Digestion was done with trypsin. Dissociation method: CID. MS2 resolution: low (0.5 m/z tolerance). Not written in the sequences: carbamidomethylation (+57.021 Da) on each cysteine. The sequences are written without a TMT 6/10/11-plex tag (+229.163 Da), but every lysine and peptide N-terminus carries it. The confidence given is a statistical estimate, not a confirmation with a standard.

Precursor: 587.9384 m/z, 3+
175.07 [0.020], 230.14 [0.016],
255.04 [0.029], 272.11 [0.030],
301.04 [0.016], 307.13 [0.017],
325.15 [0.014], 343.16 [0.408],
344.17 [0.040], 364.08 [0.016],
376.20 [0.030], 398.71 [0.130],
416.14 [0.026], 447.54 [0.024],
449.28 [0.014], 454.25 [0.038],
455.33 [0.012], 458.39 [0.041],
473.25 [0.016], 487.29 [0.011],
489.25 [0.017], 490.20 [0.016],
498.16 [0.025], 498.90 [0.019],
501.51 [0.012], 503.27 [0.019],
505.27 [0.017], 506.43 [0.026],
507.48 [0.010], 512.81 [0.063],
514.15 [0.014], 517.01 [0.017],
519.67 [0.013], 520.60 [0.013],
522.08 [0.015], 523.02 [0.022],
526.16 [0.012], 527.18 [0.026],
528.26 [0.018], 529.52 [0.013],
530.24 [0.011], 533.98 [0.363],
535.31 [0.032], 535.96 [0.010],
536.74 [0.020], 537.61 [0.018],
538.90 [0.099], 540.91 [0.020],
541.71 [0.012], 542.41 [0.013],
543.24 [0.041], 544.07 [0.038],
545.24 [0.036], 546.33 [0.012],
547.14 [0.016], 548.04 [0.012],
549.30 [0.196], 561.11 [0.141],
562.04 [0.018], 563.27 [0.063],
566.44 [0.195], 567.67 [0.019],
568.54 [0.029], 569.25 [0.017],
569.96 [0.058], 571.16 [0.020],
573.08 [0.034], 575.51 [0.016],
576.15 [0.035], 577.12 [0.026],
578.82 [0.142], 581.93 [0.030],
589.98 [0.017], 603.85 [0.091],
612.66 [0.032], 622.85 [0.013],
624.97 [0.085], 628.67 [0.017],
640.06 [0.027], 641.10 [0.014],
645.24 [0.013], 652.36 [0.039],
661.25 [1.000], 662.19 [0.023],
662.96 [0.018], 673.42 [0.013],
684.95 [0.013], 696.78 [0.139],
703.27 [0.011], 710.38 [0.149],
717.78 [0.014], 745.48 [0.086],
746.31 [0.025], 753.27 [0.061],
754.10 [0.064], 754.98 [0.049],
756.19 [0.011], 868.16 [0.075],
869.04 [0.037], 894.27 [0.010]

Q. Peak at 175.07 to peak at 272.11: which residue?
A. Delta = 97.04; match: proline (P) (residue mass 97.05).

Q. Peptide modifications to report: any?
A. Yes, the peptide bears phosphorylation on S9.

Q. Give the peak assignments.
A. 175.07 is y1 +R | 272.11 is y2 +P | 343.16 is y3 +A | 416.14 is b2 +GE | 753.27 is b5 +SSY | 512.81 is b7 2+ +DR | 710.38 is b10 2+ +LS(+79.97)D | 255.04 is y2-NH3 | 527.18 is y5-H3PO4 | 398.71 is y7-H3PO4 2+ | 603.85 is b9-H3PO4 2+ | 661.25 is b10-H3PO4 2+ | 696.78 is b11-H3PO4 2+ | 745.48 is b12-H3PO4 2+ | 624.97 is y5 or y11-H3PO4 2+

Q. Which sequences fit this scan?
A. GESSYDRLS(+79.97)DAPR
Est. probability: 99%

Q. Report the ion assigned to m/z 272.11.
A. You are looking at y2 at m/z 272.11, which corresponds to the last 2 residues (PR), charge 1+.

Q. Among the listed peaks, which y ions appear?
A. y1, y2 and y3.

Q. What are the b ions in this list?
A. b2, b5, b7 and b10.

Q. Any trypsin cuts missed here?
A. It contains 1, located after R7.